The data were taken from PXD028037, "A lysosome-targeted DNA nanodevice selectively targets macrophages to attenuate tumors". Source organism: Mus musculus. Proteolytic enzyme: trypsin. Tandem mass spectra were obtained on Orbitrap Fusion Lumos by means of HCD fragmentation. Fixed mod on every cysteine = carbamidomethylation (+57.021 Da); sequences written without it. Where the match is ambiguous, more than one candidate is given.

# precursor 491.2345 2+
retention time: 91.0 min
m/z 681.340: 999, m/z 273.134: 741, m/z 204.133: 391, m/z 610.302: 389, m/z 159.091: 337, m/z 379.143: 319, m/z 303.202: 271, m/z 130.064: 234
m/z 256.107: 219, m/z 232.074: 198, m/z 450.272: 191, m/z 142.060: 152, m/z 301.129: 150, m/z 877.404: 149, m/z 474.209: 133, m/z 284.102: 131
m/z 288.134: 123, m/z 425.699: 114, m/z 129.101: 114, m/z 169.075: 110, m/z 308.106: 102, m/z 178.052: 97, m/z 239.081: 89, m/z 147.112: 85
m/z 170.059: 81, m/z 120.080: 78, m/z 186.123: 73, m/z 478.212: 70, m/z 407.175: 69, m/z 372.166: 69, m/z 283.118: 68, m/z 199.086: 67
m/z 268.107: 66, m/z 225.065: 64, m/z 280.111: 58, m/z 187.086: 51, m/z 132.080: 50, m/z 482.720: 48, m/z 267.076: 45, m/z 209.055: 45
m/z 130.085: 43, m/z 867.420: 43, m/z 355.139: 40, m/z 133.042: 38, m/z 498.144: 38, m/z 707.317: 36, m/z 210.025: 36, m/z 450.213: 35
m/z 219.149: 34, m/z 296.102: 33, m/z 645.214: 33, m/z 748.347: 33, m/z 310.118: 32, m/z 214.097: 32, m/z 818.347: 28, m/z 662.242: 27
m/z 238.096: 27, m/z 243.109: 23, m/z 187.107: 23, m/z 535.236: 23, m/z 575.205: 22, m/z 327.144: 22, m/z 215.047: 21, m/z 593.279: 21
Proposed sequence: NWACFVGK (confidence 99%)
Formula: C45H64N12O11S
Error: +0.6 ppm
Share of listed intensity explained: 70%
Taxon: Mus musculus
Precursor neutral mass: 980.454 Da
Order taken from the database: none
Marked peaks: 147.112 y1, 204.133 y2, 303.202 y3, 450.272 y4, 610.302 y5, 681.340 y6, 867.420 y7, 301.129 b2, 372.166 b3, 129.101 y1-H2O, 130.085 y1-NH3, 186.123 y2-H2O, 187.107 y2-NH3, 593.279 y5-NH3, 425.699 y7-NH3^2+, 283.118 b2-H2O, 284.102 b2-NH3, 355.139 b3-NH3, 662.242 b5-NH3, 273.134 a2, 482.720 precursor-NH3^2+, 232.074 internal AC, 280.111 internal CF-CO, 308.106 internal CF, 379.143 internal ACF, 407.175 internal CFV, 478.212 internal ACFV, 120.080 immonium F, 133.042 immonium C(cam), 159.091 immonium W